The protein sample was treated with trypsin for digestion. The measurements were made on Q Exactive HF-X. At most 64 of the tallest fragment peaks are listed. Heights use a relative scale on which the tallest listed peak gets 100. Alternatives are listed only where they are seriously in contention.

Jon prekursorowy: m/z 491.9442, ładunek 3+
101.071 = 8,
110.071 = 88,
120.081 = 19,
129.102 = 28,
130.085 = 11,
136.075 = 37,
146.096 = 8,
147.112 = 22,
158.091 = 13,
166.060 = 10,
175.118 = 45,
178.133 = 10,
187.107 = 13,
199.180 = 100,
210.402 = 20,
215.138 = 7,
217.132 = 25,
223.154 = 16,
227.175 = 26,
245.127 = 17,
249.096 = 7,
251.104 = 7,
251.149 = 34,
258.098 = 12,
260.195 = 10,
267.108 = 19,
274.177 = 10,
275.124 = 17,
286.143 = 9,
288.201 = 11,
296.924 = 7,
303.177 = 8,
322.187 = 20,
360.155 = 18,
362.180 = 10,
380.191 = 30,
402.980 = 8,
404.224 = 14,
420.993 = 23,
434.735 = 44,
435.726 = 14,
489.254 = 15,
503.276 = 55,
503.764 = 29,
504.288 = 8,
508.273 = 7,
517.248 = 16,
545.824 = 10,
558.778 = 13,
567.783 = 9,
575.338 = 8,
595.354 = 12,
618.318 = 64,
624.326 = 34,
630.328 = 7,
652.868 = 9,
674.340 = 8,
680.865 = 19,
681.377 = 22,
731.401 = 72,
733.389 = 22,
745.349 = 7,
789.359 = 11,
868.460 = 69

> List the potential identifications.
* IILEHHIDVTGAR (99%)

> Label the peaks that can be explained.
110.071 (imm. H) | 158.091 (y1-NH3) | 175.118 (y1) | 199.180 (a2) | 223.154 (HI-CO internal) | 227.175 (b2) | 249.096 (EH-H2O internal) | 251.149 (HI internal) | 267.108 (EH internal) | 275.124 (HH internal) | 303.177 (y3) | 362.180 (LEH-H2O internal) | 380.191 (LEH internal) | 404.224 (y4) | 434.735 (y8++) | 517.248 (LEHH internal) | 558.778 (y10-H2O++) | 567.783 (y10++) | 618.318 (y6) | 624.326 (y11++) | 680.865 (y12++) | 731.401 (y7) | 868.460 (y8)

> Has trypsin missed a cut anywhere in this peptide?
No missed cleavages.